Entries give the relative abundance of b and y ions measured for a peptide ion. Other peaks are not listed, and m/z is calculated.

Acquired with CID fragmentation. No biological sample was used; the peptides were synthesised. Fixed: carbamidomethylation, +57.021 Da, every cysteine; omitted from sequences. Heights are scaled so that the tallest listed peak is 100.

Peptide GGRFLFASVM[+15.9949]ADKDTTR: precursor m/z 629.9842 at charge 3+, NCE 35
246.624 <1>(y4++)  266.156 <1>(b5++)  271.151 <7>(b3)  276.167 <5>(y2)
310.672 <31>(y5++)  368.185 <6>(y6++)  375.208 <4>(b7++)  377.214 <67>(y3)
403.704 <19>(y7++)  418.220 <7>(b4)  418.724 <7>(b8++)  468.259 <8>(b9++)
477.221 <34>(y8++)  492.241 <49>(y4)  526.756 <19>(y9++)  531.304 <13>(b5)
541.776 <5>(b10++)  570.272 <16>(y10++)  577.295 <5>(b11++)  605.790 <12>(y11++)
620.336 <38>(y5)  634.808 <1>(b12++)  678.372 <19>(b6)  679.324 <25>(y12++)
698.856 <1>(b13++)  735.363 <46>(y6)  749.409 <36>(b7)  756.369 <100>(b14++)
806.400 <75>(y7)  809.401 <25>(y14++)  836.441 <50>(b8)  857.417 <4>(b16++)
887.451 <1>(y15++)  935.510 <55>(b9)  953.436 <41>(y8)  1052.504 <4>(y9)
1082.545 <8>(b10)  1139.536 <3>(y10)  1153.582 <4>(b11)  1210.573 <1>(y11)
1268.609 <15>(b12)  1357.642 <1>(y12)  1396.704 <1>(b13)

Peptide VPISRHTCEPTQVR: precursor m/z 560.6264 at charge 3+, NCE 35
175.119 <1>(y1)  197.128 <4>(b2)  252.150 <1>(y4++)  274.187 <1>(y2)
277.176 <1>(b5++)  300.677 <4>(y5++)  310.213 <2>(b3)  345.706 <1>(b6++)
365.198 <1>(y6++)  396.230 <3>(b7++)  397.245 <1>(b4)  402.246 <1>(y3)
445.213 <1>(y7++)  476.245 <4>(b8++)  495.737 <17>(y8++)  503.294 <3>(y4)
540.766 <29>(b9++)  553.346 <2>(b5)  564.267 <1>(y9++)  589.293 <1>(b10++)
600.346 <32>(y5)  639.817 <1>(b11++)  642.317 <4>(y10++)  685.833 <49>(y11++)
690.405 <8>(b6)  703.846 <5>(b12++)  729.389 <11>(y6)  742.375 <100>(y12++)
753.380 <4>(b13++)  790.902 <62>(y13++)  791.452 <62>(b7)  889.420 <6>(y7)
951.483 <1>(b8)  990.467 <1>(y8)  1080.526 <1>(b9)  1127.526 <1>(y9)

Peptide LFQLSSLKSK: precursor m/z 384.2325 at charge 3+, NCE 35
147.113 <1>(y1)  181.624 <1>(y3++)  234.145 <5>(y2)  238.166 <1>(y4++)
261.160 <20>(b2)  281.682 <2>(y5++)  325.198 <4>(y6++)  362.240 <1>(y3)
389.218 <1>(b3)  445.769 <100>(y8++)  459.276 <1>(b8++)  475.324 <1>(y4)
502.302 <3>(b4)  519.303 <62>(y9++)  562.356 <3>(y5)  589.334 <1>(b5)
649.388 <4>(y6)  676.366 <1>(b6)  762.472 <1>(y7)  789.451 <1>(b7)
890.531 <1>(y8)  917.545 <1>(b8)

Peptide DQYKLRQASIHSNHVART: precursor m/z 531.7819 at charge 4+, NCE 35
174.106 <1>(y3++)  195.115 <1>(y5+++)  223.640 <1>(y4++)  233.130 <1>(y6+++)
244.093 <18>(b2)  262.140 <1>(y7+++)  268.129 <1>(b4++)  276.167 <3>(y2)
292.169 <20>(y5++)  307.827 <1>(y8+++)  311.503 <1>(b7+++)  324.671 <1>(b5++)
335.182 <1>(b8+++)  345.521 <4>(y9+++)  347.204 <32>(y3)  349.191 <5>(y6++)
364.193 <1>(b9+++)  374.532 <1>(y10+++)  398.211 <2>(y11+++)  401.888 <2>(b10+++)
407.156 <5>(b3)  446.272 <40>(y4)  447.574 <17>(b11+++)  461.236 <12>(y8++)
466.751 <6>(b7++)  476.585 <7>(b12+++)  502.270 <31>(b8++)  514.599 <33>(b13+++)
517.778 <9>(y9++)  530.625 <1>(y14+++)  535.251 <3>(b4)  545.786 <15>(b9++)
560.285 <36>(b14+++)  561.294 <20>(y10++)  573.324 <20>(y15+++)  583.331 <25>(y5)
596.813 <6>(y11++)  602.328 <4>(b10++)  627.678 <100>(y16+++)  648.335 <10>(b5)
660.842 <5>(y12++)  670.857 <19>(b11++)  697.374 <12>(y6)  714.373 <11>(b12++)
771.395 <17>(b13++)  784.406 <11>(y7)  795.435 <1>(y14++)  804.436 <1>(b6)
839.924 <11>(b14++)  859.482 <1>(y15++)  889.458 <1>(b15++)  921.465 <2>(y8)
924.977 <1>(b16++)  932.495 <1>(b7)  1003.532 <1>(b8)  1034.549 <1>(y9)
1090.564 <1>(b9)  1121.581 <1>(y10)  1192.618 <1>(y11)  1203.648 <1>(b10)
1340.707 <1>(b11)  1541.782 <1>(b13)

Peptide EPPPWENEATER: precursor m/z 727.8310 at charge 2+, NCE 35
227.103 <1>(b2)  304.162 <2>(y2)  324.155 <1>(b3)  405.209 <6>(y3)
421.208 <1>(b4)  476.246 <6>(y4)  517.731 <1>(y8++)  566.257 <1>(y9++)
605.289 <9>(y5)  607.287 <1>(b5)  614.783 <100>(y10++)  663.310 <1>(y11++)
719.332 <15>(y6)  736.330 <1>(b6)  848.374 <9>(y7)  850.373 <1>(b7)
979.416 <1>(b8)  1034.454 <2>(y8)  1050.453 <1>(b9)  1131.506 <5>(y9)
1151.500 <1>(b10)  1228.559 <4>(y10)  1280.543 <1>(b11)  1325.612 <1>(y11)

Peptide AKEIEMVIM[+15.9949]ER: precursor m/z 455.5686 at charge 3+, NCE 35
152.584 <1>(y2++)  165.095 <1>(b3++)  175.119 <6>(y1)  200.139 <8>(b2)
226.102 <3>(y3++)  282.644 <38>(y4++)  286.158 <4>(b5++)  304.162 <14>(y2)
329.182 <3>(b3)  332.178 <21>(y5++)  351.678 <11>(b6++)  397.699 <16>(y6++)
401.212 <65>(b7++)  442.266 <7>(b4)  451.197 <8>(y3)  457.754 <1>(b8++)
462.220 <1>(y7++)  518.762 <2>(y8++)  531.272 <8>(b9++)  564.281 <100>(y4)
571.309 <16>(b5)  583.283 <3>(y9++)  595.793 <4>(b10++)  647.331 <2>(y10++)
663.349 <16>(y5)  702.349 <27>(b6)  794.390 <4>(y6)  801.417 <26>(b7)
914.502 <1>(b8)  923.432 <1>(y7)

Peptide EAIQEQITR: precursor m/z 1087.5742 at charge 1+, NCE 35
314.171 <1>(b3)  389.251 <4>(y3)  442.230 <5>(b4)  517.309 <57>(y4)
571.272 <8>(b5)  646.352 <8>(y5)  699.331 <14>(b6)  774.410 <7>(y6)
812.415 <6>(b7)  887.495 <9>(y7)  913.463 <3>(b8)  958.532 <100>(y8)